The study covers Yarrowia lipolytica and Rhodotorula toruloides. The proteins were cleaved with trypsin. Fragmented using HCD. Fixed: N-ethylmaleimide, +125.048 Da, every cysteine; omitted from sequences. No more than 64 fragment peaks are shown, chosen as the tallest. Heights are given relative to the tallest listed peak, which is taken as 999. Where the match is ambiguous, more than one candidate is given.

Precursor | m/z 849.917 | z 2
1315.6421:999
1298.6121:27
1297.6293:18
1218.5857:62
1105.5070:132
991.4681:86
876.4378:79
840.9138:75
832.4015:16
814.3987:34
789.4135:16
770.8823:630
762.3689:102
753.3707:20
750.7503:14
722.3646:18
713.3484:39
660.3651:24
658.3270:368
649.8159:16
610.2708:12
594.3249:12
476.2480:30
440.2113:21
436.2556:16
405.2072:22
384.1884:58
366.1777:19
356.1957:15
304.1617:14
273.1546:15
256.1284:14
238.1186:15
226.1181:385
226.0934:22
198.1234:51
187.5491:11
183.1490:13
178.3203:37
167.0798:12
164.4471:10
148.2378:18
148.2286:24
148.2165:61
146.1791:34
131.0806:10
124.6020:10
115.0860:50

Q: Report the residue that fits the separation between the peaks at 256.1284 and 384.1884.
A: A gap of 128.0600 fits glutamine (Q), residue mass 128.0586.

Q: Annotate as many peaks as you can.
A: {"y(2)": 304.1617, "y(3)": 405.2072, "y(4)": 476.2480, "y(6)": 660.3651, "y(7)": 789.4135, "y(8)": 876.4378, "y(9)": 991.4681, "y(10)": 1105.5070, "y(11)": 1218.5857, "y(12)": 1315.6421, "y(12)(2+)": 658.3270, "y(13)(2+)": 722.3646, "y(14)(2+)": 770.8823, "y(15)(2+)": 814.3987, "b(3)": 256.1284, "b(4)": 384.1884, "b(6)": 594.3249, "y(12)-H2O": 1297.6293, "y(12)-NH3": 1298.6121, "y(12)-NH3(2+)": 649.8159, "y(13)-H2O(2+)": 713.3484, "y(14)-NH3(2+)": 762.3689, "b(3)-H2O": 238.1186, "b(4)-H2O": 366.1777, "a(2)": 131.0806, "parent-H2O(2+)": 840.9138, "int(PQ-CO)": 198.1234, "int(PQ)": 226.1181, "int(PQPL)": 436.2556, "int(PLND)": 440.2113}

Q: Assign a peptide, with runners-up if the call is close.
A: ASPQPLNDSEALATER (99%)

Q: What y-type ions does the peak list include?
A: y2, y3, y4, y6, y7, y8, y9, y10, y11, y12, y13, y14 and y15.

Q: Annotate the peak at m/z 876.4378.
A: m/z 876.4378 is assigned as y(8), that is, the last 8 residues (SEALATER), charge 1+.

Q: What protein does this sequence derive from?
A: FGENESH: predicted gene_1.120 protein (FGENESH: predicted gene_1.120, A0A0K3C3V7, Rhodotorula toruloides), residues 530 to 545; it is shared, with other genes numbering 1.

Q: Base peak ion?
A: m/z 1315.6421 is y(12): the last 12 residues (PLNDSEALATER), charge 1+.